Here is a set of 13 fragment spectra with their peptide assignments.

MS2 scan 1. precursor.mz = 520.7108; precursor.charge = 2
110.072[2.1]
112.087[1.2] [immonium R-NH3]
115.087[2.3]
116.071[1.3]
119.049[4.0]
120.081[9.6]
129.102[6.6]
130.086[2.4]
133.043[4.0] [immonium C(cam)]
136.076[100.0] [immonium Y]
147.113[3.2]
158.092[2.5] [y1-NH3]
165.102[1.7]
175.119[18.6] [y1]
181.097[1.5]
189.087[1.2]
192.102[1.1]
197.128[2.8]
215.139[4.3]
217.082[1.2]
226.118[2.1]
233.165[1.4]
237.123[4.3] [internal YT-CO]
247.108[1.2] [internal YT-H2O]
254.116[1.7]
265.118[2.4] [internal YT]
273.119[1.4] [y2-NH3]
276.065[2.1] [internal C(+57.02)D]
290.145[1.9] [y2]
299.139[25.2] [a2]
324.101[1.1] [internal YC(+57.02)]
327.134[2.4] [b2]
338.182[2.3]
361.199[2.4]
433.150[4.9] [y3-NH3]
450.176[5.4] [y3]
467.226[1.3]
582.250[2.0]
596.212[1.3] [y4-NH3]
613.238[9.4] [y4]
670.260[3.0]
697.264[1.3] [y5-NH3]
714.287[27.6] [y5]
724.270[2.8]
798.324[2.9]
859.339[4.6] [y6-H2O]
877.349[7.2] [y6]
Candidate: YYTYC(+57.02)DR
Confidence: 99%
Alternative assignments: none found
Mods: carbamidomethylation on C5
Elemental formula: C46H61N11O15S

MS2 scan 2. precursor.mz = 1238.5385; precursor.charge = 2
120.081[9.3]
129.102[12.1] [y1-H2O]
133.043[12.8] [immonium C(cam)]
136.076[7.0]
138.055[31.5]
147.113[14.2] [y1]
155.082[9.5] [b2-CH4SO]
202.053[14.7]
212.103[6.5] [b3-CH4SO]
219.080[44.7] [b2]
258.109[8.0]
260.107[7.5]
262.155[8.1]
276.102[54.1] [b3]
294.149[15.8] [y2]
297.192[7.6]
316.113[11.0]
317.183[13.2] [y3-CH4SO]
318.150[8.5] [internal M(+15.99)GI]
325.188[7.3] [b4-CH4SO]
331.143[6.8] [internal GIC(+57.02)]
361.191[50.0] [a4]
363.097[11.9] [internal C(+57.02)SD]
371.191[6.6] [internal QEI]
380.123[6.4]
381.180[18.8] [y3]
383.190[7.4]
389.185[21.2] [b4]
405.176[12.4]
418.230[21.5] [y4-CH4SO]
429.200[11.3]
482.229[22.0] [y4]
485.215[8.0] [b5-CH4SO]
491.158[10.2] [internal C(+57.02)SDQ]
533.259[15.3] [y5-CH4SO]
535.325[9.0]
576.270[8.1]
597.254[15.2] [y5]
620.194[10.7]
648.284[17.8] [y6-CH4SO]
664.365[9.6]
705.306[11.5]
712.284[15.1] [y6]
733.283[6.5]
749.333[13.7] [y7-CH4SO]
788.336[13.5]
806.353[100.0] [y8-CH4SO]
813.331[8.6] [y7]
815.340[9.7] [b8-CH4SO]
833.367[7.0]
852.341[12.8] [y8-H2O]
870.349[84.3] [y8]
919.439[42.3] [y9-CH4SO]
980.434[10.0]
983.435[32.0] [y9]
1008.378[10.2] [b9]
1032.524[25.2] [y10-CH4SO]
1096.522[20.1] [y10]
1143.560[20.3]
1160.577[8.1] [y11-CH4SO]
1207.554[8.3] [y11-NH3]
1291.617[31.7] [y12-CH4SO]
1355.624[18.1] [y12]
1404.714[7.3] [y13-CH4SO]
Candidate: AM(+15.99)GIC(+57.02)SDQEIMQLIGTDDTSM(+15.99)K
Confidence: 99%
Alternative assignments: none found
Mods: oxidation on M2, carbamidomethylation on C5 and oxidation on M21
Elemental formula: C98H166N26O40S4
From protein: DNA-directed RNA polymerase subunit beta (LOC118266689, A0A2H1VAK1)

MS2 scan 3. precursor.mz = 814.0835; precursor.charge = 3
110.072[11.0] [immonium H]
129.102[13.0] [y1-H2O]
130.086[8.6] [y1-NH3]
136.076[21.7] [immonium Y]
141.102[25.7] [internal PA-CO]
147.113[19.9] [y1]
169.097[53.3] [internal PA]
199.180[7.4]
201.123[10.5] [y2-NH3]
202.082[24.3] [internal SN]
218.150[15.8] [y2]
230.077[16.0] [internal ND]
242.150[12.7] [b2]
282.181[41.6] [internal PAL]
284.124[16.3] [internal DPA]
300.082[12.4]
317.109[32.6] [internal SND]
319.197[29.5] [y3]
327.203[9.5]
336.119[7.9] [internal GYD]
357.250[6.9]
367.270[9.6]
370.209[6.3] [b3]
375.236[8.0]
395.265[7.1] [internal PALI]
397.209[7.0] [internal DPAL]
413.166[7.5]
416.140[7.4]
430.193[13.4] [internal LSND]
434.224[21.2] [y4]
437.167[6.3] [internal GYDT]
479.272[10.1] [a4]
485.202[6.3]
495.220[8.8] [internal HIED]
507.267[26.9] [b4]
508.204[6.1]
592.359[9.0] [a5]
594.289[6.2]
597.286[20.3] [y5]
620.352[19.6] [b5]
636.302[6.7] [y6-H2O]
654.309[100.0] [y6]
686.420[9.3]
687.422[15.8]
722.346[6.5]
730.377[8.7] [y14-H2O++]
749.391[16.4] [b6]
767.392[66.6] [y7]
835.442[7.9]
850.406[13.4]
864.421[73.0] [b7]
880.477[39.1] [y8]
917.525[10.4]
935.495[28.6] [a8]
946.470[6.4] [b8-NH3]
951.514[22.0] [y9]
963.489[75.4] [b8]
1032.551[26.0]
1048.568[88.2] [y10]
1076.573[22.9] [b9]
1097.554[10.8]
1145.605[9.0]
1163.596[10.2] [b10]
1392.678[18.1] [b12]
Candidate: IQQHIEDVLSNDPALIGYDTAK
Confidence: 99%
Alternative assignments: none found
Mods: none
Elemental formula: C107H170N28O37

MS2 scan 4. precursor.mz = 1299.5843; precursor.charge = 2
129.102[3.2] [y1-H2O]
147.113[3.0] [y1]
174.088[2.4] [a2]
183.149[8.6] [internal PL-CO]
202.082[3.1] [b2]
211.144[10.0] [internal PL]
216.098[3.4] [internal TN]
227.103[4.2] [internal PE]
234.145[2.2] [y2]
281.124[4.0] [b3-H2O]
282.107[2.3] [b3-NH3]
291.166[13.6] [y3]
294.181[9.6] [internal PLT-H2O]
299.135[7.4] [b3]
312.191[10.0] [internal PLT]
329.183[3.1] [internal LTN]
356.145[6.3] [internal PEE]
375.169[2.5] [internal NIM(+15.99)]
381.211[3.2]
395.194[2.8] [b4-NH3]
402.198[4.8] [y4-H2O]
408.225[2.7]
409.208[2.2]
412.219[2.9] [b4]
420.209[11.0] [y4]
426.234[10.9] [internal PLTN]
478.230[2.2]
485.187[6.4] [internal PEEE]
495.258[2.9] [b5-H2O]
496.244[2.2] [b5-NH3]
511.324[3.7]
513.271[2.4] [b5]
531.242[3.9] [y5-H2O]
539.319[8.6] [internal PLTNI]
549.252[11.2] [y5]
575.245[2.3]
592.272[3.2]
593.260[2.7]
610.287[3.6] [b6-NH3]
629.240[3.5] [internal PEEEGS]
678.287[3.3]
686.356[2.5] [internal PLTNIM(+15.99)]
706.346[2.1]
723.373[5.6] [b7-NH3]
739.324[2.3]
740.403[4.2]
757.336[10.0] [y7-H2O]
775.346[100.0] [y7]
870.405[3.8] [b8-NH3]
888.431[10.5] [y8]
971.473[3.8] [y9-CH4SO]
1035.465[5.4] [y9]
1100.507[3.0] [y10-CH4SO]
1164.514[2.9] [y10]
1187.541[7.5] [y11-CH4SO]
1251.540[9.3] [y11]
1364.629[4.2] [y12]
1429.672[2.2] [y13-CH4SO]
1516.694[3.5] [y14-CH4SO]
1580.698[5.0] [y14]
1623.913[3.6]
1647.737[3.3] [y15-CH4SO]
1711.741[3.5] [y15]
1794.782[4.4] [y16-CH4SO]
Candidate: NSPLTNIM(+15.99)MSELSEM(+15.99)IPEEEGSK
Confidence: 90%
Alternative assignments: NSPLTNIMM(+15.99)SELSEM(+15.99)IPEEEGSK 5%
Mods: oxidation on M8 and oxidation on M15
Elemental formula: C106H176N26O43S3

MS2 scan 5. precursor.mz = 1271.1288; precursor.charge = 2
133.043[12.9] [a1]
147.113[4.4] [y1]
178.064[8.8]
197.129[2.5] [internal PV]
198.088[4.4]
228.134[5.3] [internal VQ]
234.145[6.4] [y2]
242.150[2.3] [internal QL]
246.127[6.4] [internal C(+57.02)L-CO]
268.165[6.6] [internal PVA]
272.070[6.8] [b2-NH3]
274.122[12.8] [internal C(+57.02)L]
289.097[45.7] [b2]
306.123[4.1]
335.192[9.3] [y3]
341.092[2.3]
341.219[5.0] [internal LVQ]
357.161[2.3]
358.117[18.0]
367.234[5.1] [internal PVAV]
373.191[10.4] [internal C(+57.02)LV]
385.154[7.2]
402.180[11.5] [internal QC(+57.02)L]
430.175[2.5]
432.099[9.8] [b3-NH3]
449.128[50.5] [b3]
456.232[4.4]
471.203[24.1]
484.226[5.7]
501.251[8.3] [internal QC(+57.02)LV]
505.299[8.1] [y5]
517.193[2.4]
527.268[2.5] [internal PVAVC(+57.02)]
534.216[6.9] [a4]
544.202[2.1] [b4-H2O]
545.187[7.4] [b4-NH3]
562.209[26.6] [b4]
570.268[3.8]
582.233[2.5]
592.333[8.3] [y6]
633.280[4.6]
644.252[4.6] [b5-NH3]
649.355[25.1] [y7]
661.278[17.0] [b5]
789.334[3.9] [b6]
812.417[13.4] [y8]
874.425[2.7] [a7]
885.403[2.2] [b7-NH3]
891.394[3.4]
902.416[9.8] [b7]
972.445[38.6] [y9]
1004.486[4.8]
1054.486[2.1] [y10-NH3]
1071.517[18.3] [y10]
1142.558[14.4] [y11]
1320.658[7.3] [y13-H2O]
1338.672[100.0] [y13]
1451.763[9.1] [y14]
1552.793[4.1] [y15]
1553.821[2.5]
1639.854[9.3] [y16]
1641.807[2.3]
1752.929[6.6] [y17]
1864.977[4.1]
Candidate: C(+57.02)QC(+57.02)LVQLSTLPVAVC(+57.02)YGSGLTSK
Confidence: 99%
Alternative assignments: none found
Mods: carbamidomethylation on C1, carbamidomethylation on C3 and carbamidomethylation on C15
Elemental formula: C108H181N29O35S3

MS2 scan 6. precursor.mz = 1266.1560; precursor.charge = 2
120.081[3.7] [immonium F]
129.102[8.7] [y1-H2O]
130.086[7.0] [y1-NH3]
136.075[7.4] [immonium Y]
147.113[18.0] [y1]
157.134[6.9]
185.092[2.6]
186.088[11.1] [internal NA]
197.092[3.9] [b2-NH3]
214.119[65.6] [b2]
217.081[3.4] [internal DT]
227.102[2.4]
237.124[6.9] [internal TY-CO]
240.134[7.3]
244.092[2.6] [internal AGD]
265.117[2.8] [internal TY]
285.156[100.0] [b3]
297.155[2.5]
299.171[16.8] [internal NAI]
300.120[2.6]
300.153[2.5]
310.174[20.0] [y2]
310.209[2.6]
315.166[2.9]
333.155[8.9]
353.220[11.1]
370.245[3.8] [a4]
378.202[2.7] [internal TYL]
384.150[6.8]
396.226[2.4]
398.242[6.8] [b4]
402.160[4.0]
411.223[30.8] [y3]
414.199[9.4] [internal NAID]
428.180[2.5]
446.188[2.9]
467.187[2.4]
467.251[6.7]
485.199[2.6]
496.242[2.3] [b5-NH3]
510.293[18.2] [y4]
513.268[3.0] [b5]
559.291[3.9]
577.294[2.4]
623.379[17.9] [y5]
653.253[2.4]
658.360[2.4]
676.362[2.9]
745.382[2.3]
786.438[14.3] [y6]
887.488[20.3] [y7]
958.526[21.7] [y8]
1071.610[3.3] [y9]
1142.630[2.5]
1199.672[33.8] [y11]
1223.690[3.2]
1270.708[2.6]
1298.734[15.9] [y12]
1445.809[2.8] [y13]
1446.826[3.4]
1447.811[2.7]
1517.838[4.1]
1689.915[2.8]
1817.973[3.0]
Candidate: VNAIDTTGAGDAFVGALATYLVTYK
Confidence: 99%
Alternative assignments: none found
Mods: none
Elemental formula: C115H179N27O37

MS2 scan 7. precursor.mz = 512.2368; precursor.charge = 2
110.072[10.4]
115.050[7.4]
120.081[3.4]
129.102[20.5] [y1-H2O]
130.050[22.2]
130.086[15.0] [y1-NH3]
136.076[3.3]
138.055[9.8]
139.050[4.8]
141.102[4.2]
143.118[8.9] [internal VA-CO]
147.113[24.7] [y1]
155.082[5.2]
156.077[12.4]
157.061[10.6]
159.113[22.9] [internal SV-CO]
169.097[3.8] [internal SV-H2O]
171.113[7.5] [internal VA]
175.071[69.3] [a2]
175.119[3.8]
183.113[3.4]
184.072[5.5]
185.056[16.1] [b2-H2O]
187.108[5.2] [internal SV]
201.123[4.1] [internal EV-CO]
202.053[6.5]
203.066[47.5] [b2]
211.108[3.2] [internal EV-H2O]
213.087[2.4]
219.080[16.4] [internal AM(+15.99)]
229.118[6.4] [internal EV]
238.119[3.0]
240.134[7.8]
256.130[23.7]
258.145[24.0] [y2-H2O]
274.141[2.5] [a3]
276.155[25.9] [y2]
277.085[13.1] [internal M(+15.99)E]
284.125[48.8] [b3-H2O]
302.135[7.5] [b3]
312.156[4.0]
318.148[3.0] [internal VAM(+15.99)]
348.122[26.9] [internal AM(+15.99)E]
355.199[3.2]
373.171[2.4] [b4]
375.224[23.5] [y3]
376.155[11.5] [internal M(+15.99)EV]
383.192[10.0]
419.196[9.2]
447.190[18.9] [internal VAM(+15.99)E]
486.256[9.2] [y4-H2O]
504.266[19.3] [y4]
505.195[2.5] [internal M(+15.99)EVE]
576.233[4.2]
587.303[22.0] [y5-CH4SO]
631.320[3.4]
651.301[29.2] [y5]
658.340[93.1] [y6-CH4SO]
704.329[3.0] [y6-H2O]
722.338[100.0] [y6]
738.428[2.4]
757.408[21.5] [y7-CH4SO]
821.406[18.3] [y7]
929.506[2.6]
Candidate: DSVAM(+15.99)EVEK
Confidence: 99%
Alternative assignments: none found
Mods: oxidation on M5
Elemental formula: C41H70N10O18S
From protein: protein-serine/threonine phosphatase (SFRICE_002663, A0A2H1WK25)

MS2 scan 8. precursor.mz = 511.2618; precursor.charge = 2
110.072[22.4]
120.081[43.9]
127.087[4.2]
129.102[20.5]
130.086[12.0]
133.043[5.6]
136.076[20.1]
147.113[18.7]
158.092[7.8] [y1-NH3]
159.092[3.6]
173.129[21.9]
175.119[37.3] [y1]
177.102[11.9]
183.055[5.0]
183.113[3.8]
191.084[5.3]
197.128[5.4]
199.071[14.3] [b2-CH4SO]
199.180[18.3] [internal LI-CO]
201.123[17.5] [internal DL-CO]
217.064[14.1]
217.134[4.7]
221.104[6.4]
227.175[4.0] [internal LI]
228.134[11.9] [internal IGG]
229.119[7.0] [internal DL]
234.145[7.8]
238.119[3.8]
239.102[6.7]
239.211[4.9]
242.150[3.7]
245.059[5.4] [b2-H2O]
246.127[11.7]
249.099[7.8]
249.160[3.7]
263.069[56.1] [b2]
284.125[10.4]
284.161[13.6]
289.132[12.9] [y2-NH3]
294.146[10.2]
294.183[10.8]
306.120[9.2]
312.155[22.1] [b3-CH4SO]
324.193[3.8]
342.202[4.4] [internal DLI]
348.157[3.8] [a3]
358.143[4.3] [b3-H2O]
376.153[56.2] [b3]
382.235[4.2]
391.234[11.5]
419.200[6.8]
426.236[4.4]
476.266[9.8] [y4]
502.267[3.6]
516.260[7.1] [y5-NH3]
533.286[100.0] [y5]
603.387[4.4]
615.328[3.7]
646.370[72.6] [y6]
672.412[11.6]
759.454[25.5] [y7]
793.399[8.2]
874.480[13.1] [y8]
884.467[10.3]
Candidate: M(+15.99)DLIGGLMR
Confidence: 99%
Alternative assignments: none found
Mods: oxidation on M1
Elemental formula: C42H76N12O13S2

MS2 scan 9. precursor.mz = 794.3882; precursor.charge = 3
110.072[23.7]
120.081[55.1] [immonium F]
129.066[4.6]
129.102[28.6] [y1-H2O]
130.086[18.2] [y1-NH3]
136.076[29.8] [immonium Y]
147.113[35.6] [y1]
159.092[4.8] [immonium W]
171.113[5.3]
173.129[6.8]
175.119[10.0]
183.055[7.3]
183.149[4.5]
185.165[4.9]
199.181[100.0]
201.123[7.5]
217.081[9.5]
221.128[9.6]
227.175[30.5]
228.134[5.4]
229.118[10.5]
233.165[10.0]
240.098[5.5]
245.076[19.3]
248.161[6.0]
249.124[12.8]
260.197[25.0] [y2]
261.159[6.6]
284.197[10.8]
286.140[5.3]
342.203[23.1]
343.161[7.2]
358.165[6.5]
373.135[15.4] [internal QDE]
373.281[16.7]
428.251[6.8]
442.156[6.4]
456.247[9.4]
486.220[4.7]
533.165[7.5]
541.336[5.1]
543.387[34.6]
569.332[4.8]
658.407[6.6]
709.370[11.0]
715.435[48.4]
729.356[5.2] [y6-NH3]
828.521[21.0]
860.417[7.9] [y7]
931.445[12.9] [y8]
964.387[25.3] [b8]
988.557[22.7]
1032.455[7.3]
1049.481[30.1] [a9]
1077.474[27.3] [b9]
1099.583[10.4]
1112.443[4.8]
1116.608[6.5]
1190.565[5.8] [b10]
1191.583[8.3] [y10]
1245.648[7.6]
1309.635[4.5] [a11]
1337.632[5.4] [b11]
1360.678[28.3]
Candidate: YGWRDDGNLIFIANQDENIK
Confidence: 90%
Alternative assignments: none found
Mods: none
Elemental formula: C106H157N29O34

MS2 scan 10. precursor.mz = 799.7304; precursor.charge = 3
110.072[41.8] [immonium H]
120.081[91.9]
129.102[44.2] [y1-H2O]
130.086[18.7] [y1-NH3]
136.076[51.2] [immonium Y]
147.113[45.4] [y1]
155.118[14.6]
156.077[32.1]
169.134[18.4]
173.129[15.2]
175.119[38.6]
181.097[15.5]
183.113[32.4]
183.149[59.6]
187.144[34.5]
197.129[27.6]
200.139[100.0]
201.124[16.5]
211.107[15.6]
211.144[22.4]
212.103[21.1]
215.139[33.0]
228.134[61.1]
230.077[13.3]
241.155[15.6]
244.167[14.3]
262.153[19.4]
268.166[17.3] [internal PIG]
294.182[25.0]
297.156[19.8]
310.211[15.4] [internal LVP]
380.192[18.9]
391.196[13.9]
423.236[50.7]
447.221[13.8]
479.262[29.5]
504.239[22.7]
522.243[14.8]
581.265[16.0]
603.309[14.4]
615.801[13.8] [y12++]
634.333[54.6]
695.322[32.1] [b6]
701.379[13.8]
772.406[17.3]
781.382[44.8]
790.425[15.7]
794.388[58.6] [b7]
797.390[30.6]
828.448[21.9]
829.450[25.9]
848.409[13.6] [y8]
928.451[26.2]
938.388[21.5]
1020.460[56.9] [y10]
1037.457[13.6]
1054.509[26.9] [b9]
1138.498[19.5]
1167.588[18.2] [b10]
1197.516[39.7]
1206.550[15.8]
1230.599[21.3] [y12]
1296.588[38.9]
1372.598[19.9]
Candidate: DTMPHLVPYLPIGDAQQSSAEK
Confidence: 90%
Alternative assignments: none found
Mods: none
Elemental formula: C105H165N27O35S

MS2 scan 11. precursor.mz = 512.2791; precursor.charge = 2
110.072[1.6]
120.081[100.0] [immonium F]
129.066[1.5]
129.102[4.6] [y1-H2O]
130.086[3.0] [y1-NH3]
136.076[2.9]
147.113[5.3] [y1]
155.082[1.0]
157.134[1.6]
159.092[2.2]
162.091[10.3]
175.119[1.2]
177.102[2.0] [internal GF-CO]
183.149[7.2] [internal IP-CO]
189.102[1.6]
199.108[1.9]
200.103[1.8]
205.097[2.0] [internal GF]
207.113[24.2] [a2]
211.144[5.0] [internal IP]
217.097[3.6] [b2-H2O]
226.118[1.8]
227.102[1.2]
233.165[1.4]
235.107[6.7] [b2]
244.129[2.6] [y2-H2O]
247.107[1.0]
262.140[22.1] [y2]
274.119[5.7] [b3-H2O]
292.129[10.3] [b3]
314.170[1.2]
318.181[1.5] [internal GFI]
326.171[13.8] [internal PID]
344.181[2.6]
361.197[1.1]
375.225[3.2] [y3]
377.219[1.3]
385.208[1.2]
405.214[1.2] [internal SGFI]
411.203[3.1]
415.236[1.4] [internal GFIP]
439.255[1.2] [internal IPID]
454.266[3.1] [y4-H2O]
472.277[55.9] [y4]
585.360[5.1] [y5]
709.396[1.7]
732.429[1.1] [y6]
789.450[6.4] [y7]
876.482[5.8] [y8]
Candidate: FSGFIPIDK
Confidence: 99%
Alternative assignments: none found
Mods: none
Elemental formula: C50H74N10O13

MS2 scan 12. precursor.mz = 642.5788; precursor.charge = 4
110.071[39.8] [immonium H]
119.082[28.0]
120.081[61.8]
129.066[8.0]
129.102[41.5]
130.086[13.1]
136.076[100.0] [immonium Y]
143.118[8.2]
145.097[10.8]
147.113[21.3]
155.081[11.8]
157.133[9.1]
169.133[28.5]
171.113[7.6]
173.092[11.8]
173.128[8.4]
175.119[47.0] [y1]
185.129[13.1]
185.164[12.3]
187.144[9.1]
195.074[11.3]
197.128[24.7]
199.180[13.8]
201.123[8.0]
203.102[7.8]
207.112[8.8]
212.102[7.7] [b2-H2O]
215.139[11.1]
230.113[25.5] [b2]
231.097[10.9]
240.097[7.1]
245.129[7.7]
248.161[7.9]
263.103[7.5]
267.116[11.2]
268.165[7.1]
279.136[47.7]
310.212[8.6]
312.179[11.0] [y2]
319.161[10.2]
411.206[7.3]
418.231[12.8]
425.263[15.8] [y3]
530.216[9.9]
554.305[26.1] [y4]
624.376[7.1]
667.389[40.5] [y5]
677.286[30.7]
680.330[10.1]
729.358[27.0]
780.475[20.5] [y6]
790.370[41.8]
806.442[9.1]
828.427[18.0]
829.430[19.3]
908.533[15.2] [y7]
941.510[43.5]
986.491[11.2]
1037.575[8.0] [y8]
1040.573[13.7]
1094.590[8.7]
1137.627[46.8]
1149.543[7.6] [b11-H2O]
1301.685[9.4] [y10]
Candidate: TQELGHPMATTVYTEQLLELHR
Confidence: 90%
Alternative assignments: none found
Mods: none
Elemental formula: C112H179N31O36S

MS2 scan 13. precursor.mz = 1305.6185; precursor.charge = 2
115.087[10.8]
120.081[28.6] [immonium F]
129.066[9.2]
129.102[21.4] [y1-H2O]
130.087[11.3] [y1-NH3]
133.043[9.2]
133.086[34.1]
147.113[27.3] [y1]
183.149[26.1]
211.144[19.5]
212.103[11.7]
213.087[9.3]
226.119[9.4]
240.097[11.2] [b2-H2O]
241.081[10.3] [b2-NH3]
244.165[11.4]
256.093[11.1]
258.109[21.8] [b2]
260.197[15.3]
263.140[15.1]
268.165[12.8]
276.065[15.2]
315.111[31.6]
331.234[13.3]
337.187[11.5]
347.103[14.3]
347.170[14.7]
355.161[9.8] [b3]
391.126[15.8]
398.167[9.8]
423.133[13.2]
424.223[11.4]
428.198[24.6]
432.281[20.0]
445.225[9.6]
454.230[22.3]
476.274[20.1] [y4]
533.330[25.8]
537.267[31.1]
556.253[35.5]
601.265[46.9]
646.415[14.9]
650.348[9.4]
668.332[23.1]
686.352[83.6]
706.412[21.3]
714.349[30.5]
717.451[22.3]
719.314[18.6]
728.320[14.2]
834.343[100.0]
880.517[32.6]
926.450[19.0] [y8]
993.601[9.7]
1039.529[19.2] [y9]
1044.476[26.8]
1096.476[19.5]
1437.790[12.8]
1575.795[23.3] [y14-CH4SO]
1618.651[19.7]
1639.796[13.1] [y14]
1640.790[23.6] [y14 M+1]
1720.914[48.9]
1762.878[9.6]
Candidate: EQPLGGEM(+15.99)IPM(+15.99)QLDLSSFESIEK
Confidence: 90%
Alternative assignments: none found
Mods: oxidation on M8 and oxidation on M11
Elemental formula: C112H180N26O41S2

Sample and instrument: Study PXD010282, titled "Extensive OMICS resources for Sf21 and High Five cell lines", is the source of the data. Species in the dataset: Spodoptera frugiperda and Trichoplusia ni. Digest: trypsin. Fragments with a clear isotope pattern were recalculated as singly charged ions.